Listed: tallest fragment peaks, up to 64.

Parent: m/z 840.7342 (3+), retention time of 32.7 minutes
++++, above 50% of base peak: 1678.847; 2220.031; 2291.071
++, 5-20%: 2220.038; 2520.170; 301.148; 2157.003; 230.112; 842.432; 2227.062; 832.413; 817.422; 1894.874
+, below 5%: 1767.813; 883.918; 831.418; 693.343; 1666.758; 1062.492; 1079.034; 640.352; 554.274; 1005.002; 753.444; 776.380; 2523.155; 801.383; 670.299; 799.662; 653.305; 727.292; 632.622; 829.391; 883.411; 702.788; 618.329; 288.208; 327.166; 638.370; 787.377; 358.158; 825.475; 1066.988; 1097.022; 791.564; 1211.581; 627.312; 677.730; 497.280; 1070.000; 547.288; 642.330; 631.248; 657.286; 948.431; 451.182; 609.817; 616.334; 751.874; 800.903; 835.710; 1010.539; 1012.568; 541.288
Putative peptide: TQAPDLEVDGEM(ox)HADAALSQHLR 99%
Modified residues: oxidation on M12
Calculated monoisotopic mass: 2519.1711 Da
Precursor error: +3.8 ppm
Explained intensity: 34%
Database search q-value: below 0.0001
Source protein: NADP-dependent malic enzyme (CCNA_02704, A0A0H3CCV7)
Protein positions: 655-677
Protein's organism: Caulobacter vibrioides
Stretches of unproven order: T1-Q2, P4-L6, G10-M12, D15-A17, S19-H21, L22-R23
Peak labels: b2 = 230.112 | y2 = 288.208 | b3 = 301.148 | int(DLE) = 358.158 | y10++ = 541.288 | y11++ = 609.817 | y5 = 640.352 | y6 = 753.444 | y14++ = 776.380 | y16++ = 883.411 | y16++ 13C = 883.918 | y9 = 1010.539 | y15 = 1666.758 | y17 = 1894.874 | y20 = 2220.038 | y21-CH4SO = 2227.062 | y21 = 2291.071 | parent = 2520.170

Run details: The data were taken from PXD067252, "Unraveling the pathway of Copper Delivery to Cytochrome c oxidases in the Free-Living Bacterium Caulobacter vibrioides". The sample was taken from Caulobacter vibrioides NA1000. Experimental condition: strain: NA1000; material: whole cells. Digest: trypsin. Source instrument: timsTOF Pro.